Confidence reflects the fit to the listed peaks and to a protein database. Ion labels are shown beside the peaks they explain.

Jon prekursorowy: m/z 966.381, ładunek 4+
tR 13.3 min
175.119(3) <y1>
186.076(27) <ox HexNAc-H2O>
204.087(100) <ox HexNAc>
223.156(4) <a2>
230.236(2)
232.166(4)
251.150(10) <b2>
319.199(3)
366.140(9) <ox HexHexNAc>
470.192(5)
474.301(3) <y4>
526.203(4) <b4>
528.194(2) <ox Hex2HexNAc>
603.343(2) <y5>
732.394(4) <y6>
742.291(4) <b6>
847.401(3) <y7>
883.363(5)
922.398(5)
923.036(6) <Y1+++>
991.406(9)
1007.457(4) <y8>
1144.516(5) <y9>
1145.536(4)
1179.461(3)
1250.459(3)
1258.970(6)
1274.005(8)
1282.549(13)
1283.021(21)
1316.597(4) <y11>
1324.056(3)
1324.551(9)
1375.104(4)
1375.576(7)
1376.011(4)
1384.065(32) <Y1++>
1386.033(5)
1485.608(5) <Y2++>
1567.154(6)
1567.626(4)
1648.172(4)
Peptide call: LHC(+57.02)DSEC(+57.02)MTN(+1298.48)ATHC(+57.02)DEEVSIR
Chance of being right: 90%
Other contenders: none in contention
Monoisotopic mass: 3861.4956 Da
Cleavages seen: 11 of 20
From protein: Titin isoform X1 (LOC101684593, A0A8U0S5D8)
Measured neutral mass: 3861.495 Da
Order not shown by the fragments: L1-H2, C3-D4, S5-E6, C7-N10, A11-T12, V18-I20

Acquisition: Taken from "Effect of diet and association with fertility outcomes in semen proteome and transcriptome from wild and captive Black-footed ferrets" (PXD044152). Sample: Mustela nigripes. Experimental condition: material: semen (pooled by diet group); method: C18 nanoLC 60 min, Orbitrap Exploris 480, data-dependent acquisition. The digest was prepared with trypsin.